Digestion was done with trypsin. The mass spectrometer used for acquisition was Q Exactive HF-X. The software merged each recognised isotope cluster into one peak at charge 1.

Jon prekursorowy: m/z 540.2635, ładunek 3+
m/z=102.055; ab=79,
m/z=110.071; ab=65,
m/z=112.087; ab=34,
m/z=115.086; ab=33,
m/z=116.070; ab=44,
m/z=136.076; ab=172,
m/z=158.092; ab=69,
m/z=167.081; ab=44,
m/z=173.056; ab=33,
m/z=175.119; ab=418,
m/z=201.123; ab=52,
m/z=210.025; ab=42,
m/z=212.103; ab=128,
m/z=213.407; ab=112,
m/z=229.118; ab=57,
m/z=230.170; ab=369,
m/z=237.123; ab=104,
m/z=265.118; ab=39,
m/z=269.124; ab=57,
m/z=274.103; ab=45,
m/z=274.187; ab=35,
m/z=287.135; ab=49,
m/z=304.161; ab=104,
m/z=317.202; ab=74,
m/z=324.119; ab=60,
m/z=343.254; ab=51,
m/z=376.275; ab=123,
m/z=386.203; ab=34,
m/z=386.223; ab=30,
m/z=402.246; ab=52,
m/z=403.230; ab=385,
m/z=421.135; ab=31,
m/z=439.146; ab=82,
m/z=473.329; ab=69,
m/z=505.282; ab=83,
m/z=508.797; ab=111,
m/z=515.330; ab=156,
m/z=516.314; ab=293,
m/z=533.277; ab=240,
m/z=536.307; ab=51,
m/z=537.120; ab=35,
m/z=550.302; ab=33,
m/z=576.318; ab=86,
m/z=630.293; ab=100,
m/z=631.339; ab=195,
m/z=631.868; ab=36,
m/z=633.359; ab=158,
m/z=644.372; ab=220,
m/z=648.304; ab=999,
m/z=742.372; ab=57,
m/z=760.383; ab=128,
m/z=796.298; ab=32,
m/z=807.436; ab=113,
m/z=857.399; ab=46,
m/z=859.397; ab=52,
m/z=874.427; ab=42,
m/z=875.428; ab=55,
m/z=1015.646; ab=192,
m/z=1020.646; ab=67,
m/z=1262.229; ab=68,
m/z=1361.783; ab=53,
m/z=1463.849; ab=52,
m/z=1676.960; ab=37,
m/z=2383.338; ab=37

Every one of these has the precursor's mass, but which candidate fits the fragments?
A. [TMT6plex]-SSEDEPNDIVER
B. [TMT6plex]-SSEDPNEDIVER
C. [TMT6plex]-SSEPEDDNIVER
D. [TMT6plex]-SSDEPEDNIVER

Answer: B ([TMT6plex]-SSEDPNEDIVER). A count of matched b and y ions gives 8 for A, 11 for B, 6 for C and 7 for D.

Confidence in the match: 0.99
Peak annotations:
  648.30 b4
  175.12 y1
  403.23 y3
  230.17 intact tag
  516.31 y4
  533.28 b3
  631.34 y5
  760.38 y6
  212.10 PN internal
  304.16 y2
  630.29 b4-H2O
  505.28 a3
  102.06 E immonium
  317.20 b1
  158.09 y1-NH3
  742.37 y6-H2O
  229.12 DI internal
  201.12 DI-CO internal
  859.40 b6
  287.14 y2-NH3
  857.40 y7-NH3
  874.43 y7
  112.09 R-NH3 immonium
  386.20 y3-NH3
  386.22 b2-H2O